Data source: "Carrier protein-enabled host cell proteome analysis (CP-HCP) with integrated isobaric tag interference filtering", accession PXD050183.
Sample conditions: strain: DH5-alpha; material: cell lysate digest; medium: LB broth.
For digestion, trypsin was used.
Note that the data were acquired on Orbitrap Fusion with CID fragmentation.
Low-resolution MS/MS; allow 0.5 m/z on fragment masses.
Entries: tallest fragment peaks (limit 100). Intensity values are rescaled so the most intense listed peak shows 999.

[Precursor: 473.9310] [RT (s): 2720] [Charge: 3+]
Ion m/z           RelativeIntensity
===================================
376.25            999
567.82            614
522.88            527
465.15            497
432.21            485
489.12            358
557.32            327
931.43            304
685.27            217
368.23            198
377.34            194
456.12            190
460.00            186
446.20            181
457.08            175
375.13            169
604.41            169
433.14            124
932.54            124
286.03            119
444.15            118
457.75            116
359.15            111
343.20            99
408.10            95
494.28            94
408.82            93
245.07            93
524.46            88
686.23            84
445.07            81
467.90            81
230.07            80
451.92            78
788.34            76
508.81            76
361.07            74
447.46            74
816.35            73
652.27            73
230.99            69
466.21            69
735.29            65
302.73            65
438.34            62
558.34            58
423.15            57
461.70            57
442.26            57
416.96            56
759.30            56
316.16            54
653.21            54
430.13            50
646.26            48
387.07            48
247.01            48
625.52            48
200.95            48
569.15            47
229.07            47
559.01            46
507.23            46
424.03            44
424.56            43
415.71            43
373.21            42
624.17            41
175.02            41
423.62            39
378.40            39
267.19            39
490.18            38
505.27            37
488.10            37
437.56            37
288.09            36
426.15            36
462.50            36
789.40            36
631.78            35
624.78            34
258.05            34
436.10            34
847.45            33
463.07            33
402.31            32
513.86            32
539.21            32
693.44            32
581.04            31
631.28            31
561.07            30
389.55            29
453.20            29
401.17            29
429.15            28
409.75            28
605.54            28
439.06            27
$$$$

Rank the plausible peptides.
{"DGISALQMDIK(tmt)": 0.99}

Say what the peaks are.
ion	m/z
y2²⁺	245.07
b3	286.03
b7²⁺	343.20
y4²⁺	368.23
b4	373.21
y1	376.25
y1+i	377.34
b8²⁺	408.82
y5²⁺	432.21
b5	444.15
precursor-H2O³⁺	467.90
y6²⁺ or y2	489.12
b10²⁺	522.88
y7²⁺	524.46
b6	557.32
b6+i	558.34
y8²⁺	567.82
y3	604.41
y3+i	605.54
b7	685.27
b7+i	686.23
b8	816.35
b9	931.43
b9+i	932.54